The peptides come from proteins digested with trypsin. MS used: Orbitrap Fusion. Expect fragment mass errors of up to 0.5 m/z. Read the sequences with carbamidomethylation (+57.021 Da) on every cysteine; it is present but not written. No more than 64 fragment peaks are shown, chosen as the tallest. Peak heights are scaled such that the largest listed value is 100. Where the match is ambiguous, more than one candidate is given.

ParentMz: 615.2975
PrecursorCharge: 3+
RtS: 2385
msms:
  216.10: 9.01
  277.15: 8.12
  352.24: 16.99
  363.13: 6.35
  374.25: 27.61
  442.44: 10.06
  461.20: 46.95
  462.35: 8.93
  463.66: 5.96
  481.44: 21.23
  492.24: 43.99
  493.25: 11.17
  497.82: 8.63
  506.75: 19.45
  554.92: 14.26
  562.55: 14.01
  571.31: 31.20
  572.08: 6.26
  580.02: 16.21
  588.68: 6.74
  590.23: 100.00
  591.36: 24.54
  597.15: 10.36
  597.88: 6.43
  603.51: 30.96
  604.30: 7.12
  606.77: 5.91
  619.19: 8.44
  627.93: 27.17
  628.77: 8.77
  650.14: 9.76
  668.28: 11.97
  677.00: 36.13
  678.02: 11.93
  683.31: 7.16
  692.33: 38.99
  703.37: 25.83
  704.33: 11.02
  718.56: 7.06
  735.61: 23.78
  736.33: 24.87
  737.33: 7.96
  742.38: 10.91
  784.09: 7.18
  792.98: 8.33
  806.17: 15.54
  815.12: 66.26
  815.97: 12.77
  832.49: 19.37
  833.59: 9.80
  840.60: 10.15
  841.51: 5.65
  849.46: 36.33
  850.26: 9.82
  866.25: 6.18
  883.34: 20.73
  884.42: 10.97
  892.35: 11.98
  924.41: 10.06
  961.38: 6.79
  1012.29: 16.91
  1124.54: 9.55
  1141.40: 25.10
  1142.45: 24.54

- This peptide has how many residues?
  The peptide is 15 residues long.

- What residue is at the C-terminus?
  That is lysine (K).

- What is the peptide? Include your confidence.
  #1 NTFEPFFEEIESNLK [0.99]

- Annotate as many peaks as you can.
  * 216.10 = b2
* 352.24 = y6++
* 363.13 = b3
* 374.25 = y3
* 442.44 = b7++
* 461.20 = y4
* 462.35 = y4 M+1
* 481.44 = y8++
* 492.24 = b4
* 493.25 = b4 M+1
* 497.82 = b8-H2O++
* 506.75 = b8++
* 554.92 = y9++
* 571.31 = b9++
* 590.23 = y5
* 591.36 = y5 M+1
* 627.93 = b10++
* 677.00 = y11++
* 683.31 = b11-H2O++
* 692.33 = b11++
* 703.37 = y6
* 704.33 = y6 M+1
* 736.33 = b6
* 737.33 = b6 M+1
* 792.98 = b13++
* 815.12 = y13++
* 832.49 = y7
* 833.59 = y7 M+1
* 840.60 = b14-H2O++
* 849.46 = b14++
* 866.25 = b7-NH3
* 883.34 = b7
* 884.42 = b7 M+1
* 961.38 = y8
* 1012.29 = b8
* 1141.40 = b9